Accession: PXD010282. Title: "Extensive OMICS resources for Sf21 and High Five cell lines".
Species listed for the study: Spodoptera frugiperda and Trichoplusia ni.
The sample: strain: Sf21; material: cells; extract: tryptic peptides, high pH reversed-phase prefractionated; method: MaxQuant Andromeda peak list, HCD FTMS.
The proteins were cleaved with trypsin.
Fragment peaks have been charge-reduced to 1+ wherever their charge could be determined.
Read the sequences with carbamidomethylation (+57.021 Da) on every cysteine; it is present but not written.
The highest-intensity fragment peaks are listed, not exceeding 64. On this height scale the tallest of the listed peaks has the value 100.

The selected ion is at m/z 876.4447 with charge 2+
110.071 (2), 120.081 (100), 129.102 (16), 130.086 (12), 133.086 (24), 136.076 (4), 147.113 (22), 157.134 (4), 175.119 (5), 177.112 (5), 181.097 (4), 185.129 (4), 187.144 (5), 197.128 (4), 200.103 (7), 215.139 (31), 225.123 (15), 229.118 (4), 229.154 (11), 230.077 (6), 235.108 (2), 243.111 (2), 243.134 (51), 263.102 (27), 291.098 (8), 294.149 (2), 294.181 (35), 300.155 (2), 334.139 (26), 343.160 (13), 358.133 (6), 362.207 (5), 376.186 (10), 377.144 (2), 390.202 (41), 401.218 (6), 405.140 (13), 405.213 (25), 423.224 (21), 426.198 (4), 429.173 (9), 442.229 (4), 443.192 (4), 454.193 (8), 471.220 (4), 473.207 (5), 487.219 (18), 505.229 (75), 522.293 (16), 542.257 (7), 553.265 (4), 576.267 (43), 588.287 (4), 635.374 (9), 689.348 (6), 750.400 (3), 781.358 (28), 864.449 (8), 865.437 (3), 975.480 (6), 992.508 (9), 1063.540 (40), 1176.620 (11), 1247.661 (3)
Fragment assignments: 147.113 [y1 +K], 294.181 [y2 +F], 423.224 [y3 +E], 522.293 [y4 +V], 635.374 [y5 +L], 750.400 [y6 +D], 864.449 [y7 +N], 992.508 [y8 +Q], 1063.540 [y9 +A], 1176.620 [y10 +I], 1247.661 [y11 +A], 243.134 [b2 +(+27.99)-TI], 390.202 [b3 +F], 505.229 [b4 +D], 576.267 [b5 +A], 689.348 [b6 +I], 129.102 [y1-H2O], 130.086 [y1-NH3], 405.213 [y3-H2O], 975.480 [y8-NH3], 225.123 [b2-H2O], 487.219 [b4-H2O], 215.139 [a2], 362.207 [a3], 157.134 [int(AI-CO)], 185.129 [int(AI)], 200.103 [int(AQ)], 229.118 [int(DL)], 230.077 [int(ND)], 235.108 [int(FD-CO)], 243.111 [int(QN)], 263.102 [int(FD)], 300.155 [int(DAI)], 334.139 [int(FDA)], 343.160 [int(NDL)], 358.133 [int(QND)], 376.186 [int(IFD)], 429.173 [int(AQND)], 442.229 [int(NDLV)], 471.220 [int(QNDL)], 120.081 [F immonium]
Likeliest peptide: (+27.99)-TIFDAIAQNDLVEFK
Certainty: strong, 90%
Modified residues: formylation on the N-terminus | Molecular formula: C80H122N18O26 | Error: -1.7 ppm | Bonds covered: 13 of 14 | Precursor neutral mass: 1750.875 Da